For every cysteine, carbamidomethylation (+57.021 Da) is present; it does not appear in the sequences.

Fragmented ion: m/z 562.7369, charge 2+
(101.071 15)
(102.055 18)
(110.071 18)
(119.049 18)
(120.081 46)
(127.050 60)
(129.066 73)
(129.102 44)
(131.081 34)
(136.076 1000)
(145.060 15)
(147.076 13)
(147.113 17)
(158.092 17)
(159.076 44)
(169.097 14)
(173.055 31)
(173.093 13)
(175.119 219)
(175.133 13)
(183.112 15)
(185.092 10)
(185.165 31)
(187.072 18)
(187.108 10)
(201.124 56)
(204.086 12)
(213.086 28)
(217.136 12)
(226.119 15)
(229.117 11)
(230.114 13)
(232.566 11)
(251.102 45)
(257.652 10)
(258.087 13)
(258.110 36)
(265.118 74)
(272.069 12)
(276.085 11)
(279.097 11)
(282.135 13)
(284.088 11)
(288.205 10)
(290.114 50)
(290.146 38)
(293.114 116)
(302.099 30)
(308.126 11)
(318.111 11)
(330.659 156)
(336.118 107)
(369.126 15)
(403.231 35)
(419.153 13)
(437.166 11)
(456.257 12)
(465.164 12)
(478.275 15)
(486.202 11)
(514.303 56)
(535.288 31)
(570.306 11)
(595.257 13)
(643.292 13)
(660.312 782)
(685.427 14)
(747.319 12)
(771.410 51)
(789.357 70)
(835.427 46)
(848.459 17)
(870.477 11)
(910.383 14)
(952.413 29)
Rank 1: GDYEPCLDR
Match probability: 99%
Modified residues: only the fixed ones
Calculated monoisotopic mass: 1123.4604 Da
Explained intensity: 72%
Backbone bonds with an ion: 7 of 8
Precursor neutral mass: 1123.459 Da
Identified fragments: 102.055 [imm. E]; 136.076 [imm. Y]; 145.060 [a2]; 158.092 [y1-17]; 173.055 [b2]; 175.119 [y1]; 201.124 [int. LD-28]; 229.117 [int. LD]; 251.102 [int. DY-28]; 265.118 [int. YE-28]; 279.097 [int. DY]; 282.135 [y4(2+)]; 290.146 [y2]; 293.114 [int. YE]; 308.126 [a3]; 318.111 [b3-18]; 330.659 [y5(2+)]; 336.118 [b3]; 403.231 [y3]; 437.166 [a4]; 465.164 [b4]; 486.202 [int. PCLD]; 643.292 [y5-17]; 660.312 [y5]; 789.357 [y6]; 952.413 [y7]

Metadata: Protease: trypsin. Instrument used: Q Exactive HF. Fragmentation used: HCD.